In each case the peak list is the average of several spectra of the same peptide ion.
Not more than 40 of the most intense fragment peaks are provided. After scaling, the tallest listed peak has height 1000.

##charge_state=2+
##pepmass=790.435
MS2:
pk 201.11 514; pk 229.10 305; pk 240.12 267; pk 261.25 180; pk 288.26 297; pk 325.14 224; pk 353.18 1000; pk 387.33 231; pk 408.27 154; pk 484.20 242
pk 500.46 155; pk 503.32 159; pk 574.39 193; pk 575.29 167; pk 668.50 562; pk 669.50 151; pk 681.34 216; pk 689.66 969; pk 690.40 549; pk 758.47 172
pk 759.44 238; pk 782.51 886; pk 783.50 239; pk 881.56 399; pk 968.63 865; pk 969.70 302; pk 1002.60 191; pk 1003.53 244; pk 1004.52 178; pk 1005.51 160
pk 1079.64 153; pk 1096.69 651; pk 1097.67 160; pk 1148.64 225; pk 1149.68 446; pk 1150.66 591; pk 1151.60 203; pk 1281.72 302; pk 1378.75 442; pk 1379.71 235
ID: Q(pyro)QLMQSVNPALVLR
Reliability: 99%
Runners-up: -
Elemental formula: C69H118N20O20S | Species: Escherichia coli | Order not shown by the fragments: Q1-Q2, P9-A10, L13-R14
Matched peaks: 240.12 -> b2, 288.26 -> y2, 325.14 -> a3, 353.18 -> b3, 387.33 -> y3, 484.20 -> b4, 500.46 -> y4, 668.50 -> y6, 669.50 -> y6 isotope, 681.34 -> b6-18, 782.51 -> y7, 783.50 -> y7 isotope, 881.56 -> y8, 968.63 -> y9, 969.70 -> y9 isotope, 1079.64 -> y10-17, 1096.69 -> y10, 1097.67 -> y10 isotope

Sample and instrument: The biological source of the sample is Escherichia coli. Fragmentation | HCD. Fragment tolerance: 0.5 m/z.